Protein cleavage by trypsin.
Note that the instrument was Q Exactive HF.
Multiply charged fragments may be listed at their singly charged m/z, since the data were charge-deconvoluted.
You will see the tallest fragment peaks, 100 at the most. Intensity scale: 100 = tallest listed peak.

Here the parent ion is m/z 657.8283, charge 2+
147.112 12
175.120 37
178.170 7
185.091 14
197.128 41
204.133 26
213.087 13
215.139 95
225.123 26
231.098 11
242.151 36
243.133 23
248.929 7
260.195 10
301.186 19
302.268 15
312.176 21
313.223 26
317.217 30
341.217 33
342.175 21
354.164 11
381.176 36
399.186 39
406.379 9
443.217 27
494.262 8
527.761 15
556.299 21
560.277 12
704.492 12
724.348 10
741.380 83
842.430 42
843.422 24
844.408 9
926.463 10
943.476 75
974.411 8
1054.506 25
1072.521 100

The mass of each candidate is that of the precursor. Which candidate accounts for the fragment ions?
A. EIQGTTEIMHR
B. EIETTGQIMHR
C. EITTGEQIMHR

Chosen: B (EIETTGQIMHR). Matched b and y ions stand at 6 for A, 9 for B and 6 for C.

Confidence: very high
Fragment annotation: y9 at 1072.521, a2 at 215.139, y6 at 741.380, y8 at 943.476, y7 at 842.430, y1 at 175.120, internal-QI at 242.151, y3 at 443.217, b2-H2O at 225.123, y9-H2O at 1054.506, b2 at 243.133, y2 at 312.176, y4 at 556.299, y9-H2O^2+ at 527.761, internal-ET-H2O at 213.087, b3-H2O at 354.164, internal-ET at 231.098, y8-NH3 at 926.463, y6-NH3 at 724.348